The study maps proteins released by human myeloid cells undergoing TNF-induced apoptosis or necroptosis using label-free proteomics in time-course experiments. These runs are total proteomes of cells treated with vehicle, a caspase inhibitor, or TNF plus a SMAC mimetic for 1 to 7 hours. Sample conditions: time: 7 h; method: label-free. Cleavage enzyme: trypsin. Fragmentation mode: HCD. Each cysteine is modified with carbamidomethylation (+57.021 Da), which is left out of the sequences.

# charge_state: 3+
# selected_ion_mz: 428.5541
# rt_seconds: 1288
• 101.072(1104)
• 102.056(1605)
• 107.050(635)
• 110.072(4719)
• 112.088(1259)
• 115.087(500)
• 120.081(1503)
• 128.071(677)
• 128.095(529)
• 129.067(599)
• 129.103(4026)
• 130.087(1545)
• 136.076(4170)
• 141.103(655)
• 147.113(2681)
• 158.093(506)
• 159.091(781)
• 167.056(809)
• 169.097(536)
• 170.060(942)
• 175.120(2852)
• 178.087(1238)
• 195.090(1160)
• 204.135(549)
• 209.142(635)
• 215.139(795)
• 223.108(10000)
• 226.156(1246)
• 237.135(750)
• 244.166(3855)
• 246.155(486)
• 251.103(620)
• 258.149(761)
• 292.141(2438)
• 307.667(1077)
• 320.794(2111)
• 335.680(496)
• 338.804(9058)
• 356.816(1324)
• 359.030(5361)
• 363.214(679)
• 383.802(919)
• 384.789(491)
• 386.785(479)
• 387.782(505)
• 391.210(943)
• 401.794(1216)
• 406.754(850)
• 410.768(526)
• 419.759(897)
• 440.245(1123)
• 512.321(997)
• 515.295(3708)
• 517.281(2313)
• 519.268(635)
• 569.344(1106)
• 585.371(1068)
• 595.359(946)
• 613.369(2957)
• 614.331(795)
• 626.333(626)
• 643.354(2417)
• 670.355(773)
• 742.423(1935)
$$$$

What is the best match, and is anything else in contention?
{"SYPGHVQPATAR": "99%"}

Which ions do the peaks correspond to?
101.072 (Imm-Q), 110.072 (Imm-H), 112.088 (Imm-R-NH3), 136.076 (Imm-Y), 158.093 (y1-NH3), 175.120 (y1), 223.108 (a2), 246.155 (y2), 251.103 (b2), 258.149 (y5++), 292.141 (int. PGH), 391.210 (int. PGHV), 440.245 (y8++), 515.295 (y5), 517.281 (y10++), 519.268 (int. PGHVQ), 626.333 (y6-NH3), 643.354 (y6), 742.423 (y7)

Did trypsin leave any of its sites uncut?
The peptide contains none.